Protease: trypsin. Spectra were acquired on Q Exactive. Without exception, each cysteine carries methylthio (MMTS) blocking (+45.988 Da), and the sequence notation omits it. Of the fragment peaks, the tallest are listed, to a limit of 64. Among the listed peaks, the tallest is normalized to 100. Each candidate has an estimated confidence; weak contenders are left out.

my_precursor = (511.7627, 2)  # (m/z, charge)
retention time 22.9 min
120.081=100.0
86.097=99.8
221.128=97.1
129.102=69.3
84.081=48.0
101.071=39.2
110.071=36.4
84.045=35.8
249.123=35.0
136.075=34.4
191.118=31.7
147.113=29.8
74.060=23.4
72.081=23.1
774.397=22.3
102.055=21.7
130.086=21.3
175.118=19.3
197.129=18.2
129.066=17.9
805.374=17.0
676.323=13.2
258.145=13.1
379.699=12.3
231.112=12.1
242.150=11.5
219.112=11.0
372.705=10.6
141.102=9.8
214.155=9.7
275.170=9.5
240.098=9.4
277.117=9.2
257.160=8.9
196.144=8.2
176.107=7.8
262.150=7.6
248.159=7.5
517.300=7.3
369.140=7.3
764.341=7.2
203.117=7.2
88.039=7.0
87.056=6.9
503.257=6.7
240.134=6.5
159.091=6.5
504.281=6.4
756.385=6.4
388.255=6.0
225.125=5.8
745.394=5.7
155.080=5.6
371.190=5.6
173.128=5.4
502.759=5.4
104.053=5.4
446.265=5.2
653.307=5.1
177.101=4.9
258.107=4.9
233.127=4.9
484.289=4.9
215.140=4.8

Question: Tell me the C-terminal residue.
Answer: That is lysine (K).

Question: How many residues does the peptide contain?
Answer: 8 residues in total.

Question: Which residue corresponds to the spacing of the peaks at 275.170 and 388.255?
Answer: The residue matching the gap of 113.085 is leucine or isoleucine (L/I), residue mass 113.084.

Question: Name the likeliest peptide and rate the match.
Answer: TFEQELQK, near certain, 99%

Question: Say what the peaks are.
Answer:
74.060: a1
84.045: imm. E-H2O
84.081: imm. K-NH3
86.097: imm. L/I
101.071: imm. Q
102.055: imm. E
120.081: imm. F
129.102: y1-H2O
130.086: y1-NH3
147.113: y1
214.155: internal LQ-CO
221.128: a2
231.112: b2-H2O
240.098: internal EQ-H2O
242.150: internal LQ
249.123: b2
257.160: y2-H2O
258.107: internal EQ
258.145: y2-NH3
275.170: y2
277.117: internal FE
371.190: internal QEL
388.255: y3
502.759: prec-H2O++
503.257: prec-H2O++ iso1
517.300: y4
756.385: y6-H2O
774.397: y6

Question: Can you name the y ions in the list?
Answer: y1, y2, y3, y4 and y6.

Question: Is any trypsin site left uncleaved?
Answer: None present.

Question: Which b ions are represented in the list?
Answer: b2.